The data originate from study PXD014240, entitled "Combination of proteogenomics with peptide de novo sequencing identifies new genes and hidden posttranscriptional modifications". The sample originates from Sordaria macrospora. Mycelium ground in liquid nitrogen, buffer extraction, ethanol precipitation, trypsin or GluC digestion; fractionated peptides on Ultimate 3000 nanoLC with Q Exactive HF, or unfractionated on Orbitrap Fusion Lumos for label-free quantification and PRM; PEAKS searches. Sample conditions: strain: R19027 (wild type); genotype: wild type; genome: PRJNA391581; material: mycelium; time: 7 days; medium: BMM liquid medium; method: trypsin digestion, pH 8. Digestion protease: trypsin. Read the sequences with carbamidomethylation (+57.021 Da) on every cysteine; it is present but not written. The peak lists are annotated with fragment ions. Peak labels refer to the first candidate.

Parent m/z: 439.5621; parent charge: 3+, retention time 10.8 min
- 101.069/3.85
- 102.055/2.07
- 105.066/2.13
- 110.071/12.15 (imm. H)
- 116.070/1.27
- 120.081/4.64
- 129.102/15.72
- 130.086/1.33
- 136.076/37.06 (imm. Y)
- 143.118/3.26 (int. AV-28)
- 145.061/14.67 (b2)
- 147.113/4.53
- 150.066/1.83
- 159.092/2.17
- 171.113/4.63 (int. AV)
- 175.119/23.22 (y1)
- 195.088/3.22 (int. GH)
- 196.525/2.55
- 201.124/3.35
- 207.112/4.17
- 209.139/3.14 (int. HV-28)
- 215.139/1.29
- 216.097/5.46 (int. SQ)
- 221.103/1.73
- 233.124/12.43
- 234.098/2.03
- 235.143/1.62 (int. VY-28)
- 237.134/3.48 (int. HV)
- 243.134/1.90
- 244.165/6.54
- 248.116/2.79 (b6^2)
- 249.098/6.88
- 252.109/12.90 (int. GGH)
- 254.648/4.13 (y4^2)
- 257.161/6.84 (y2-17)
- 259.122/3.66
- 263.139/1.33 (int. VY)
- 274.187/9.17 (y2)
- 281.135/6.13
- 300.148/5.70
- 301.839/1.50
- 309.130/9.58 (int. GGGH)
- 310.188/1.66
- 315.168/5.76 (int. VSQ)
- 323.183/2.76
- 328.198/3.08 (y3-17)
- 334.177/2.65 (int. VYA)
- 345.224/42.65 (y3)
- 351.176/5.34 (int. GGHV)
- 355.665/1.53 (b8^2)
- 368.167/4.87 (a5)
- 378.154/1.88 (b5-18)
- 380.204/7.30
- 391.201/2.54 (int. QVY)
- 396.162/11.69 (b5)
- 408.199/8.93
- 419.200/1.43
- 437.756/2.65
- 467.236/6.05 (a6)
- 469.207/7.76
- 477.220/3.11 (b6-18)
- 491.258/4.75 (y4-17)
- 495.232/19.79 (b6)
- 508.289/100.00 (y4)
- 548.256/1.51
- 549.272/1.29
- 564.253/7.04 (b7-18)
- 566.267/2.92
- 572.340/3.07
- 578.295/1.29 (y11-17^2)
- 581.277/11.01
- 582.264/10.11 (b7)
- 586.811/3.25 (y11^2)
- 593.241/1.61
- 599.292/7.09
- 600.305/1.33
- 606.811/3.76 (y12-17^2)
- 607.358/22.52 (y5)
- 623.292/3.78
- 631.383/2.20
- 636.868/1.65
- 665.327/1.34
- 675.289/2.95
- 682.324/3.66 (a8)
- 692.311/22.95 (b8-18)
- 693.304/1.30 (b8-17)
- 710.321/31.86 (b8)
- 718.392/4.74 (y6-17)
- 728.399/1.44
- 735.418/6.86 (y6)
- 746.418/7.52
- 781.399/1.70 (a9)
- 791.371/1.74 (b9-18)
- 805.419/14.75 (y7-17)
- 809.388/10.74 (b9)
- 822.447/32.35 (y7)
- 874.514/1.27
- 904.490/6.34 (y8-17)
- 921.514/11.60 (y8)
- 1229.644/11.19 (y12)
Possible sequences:
1. SGGGHVSQVYAVR: 99%
Formula: C56H89N19O18 | Calculated monoisotopic mass: 1315.6633 Da | Matched intensity: 76% | Bonds covered: 10 of 12 | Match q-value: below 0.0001 | Protein: 40S ribosomal protein S16 (SMACR_04917, A0A8S8ZN42) | Location: 69-81 | Protein's organism: Sordaria macrospora | Termini: one end was not made by the enzyme